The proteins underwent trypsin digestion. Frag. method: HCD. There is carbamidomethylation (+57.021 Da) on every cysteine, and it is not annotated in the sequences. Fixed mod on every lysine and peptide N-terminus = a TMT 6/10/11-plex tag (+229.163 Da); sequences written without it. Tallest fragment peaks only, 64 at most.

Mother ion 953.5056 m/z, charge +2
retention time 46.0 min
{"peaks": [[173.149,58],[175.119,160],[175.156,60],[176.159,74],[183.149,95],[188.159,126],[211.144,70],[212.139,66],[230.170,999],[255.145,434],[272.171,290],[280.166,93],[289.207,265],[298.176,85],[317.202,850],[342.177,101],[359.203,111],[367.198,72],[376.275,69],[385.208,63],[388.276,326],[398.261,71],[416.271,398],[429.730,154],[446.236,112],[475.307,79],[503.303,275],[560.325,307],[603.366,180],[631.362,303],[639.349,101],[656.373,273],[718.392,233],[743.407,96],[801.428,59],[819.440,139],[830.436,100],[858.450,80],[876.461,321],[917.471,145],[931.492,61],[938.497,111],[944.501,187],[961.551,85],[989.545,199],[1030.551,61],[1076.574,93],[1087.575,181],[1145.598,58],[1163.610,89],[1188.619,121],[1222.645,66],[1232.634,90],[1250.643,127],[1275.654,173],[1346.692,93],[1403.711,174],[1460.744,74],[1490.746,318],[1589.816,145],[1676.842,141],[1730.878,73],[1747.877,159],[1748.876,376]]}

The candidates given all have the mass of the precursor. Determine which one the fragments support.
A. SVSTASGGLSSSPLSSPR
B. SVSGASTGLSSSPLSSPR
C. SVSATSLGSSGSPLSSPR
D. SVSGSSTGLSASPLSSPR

B, namely SVSGASTGLSSSPLSSPR. Match counts for b and y ions: 22 for A, 28 for B, 14 for C and 16 for D.

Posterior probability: 99%
What each peak is: y1 175.119, y2 272.171, y3 359.203, y4 446.236, y6 656.373, y7 743.407, y8 830.436, y9 917.471, y10 1030.551, y11 1087.575, y12 1188.619, y13 1275.654, y14 1346.692, y15 1403.711, y16 1490.746, y17 1589.816, b1 317.202, b2 416.271, b3 503.303, b4 560.325, b5 631.362, b6 718.392, b7 819.440, b8 876.461, b9 989.545, b10 1076.574, b11 1163.610, b12 1250.643, y2-NH3 255.145, y3-NH3 342.177, y6-NH3 639.349, b2-H2O 398.261, b7-H2O 801.428, b8-H2O 858.450, b11-H2O 1145.598, b12-H2O 1232.634, a1 289.207, a2 388.276, a3 475.307, a5 603.366, a9 961.551, a12 1222.645, p-H2O++ 944.501, PL-CO internal 183.149, PL internal 211.144, SPL-H2O internal 280.166, SPL internal 298.176, SSPL internal 385.208, intact tag 230.170